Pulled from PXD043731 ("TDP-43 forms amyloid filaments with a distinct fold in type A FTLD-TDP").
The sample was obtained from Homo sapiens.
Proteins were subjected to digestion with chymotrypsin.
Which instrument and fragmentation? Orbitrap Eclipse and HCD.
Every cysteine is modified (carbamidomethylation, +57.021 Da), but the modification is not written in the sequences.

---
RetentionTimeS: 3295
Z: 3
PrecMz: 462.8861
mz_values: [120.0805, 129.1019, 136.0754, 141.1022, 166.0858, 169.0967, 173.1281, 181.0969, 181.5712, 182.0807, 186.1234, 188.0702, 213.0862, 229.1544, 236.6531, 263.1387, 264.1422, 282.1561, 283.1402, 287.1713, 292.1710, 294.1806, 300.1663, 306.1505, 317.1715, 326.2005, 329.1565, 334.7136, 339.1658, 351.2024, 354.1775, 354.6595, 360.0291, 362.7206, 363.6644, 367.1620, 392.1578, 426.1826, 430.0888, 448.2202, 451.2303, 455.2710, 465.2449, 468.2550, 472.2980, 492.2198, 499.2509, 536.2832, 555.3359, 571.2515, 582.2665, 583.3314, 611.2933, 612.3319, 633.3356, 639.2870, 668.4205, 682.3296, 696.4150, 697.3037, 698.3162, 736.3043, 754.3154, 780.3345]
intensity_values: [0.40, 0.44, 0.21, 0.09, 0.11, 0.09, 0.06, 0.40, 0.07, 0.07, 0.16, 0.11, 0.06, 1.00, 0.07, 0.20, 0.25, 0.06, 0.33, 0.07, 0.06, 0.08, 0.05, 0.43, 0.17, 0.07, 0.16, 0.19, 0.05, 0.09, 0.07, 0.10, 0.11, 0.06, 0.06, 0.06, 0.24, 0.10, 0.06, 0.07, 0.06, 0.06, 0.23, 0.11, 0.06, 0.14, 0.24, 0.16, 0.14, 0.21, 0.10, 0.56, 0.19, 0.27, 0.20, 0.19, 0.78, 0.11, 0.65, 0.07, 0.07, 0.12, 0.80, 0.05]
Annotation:
m/z 120.0805: imm. F
m/z 136.0754: imm. Y
m/z 166.0858: y1
m/z 283.1402: PAN internal
m/z 294.1806: y2
m/z 300.1663: NGK internal
m/z 317.1715: y6 2+
m/z 329.1565: b3
m/z 351.2024: y3
m/z 426.1826: b7 2+
m/z 448.2202: y8 2+
m/z 465.2449: y4
m/z 468.2550: PANGK internal
m/z 492.2198: b4
m/z 536.2832: y5
m/z 582.2665: DRYF internal
m/z 611.2933: a5
m/z 633.3356: y6
m/z 639.2870: b5
m/z 736.3043: b6-H2O
m/z 754.3154: b6
Proposed sequence: GDRYFDPANGKF
Estimated probability: 99%
Formula: C63H87N17O19
Calculated mass: 1385.6364 Da
Mass error: +0.0 ppm
Bond coverage: 9 of 11
From protein: Elongation factor 2 (EEF2, P13639)
Residues: 262-273
Taxon: Homo sapiens
Measured neutral mass: 1385.636 Da
Order not shown by the fragments: G1-R3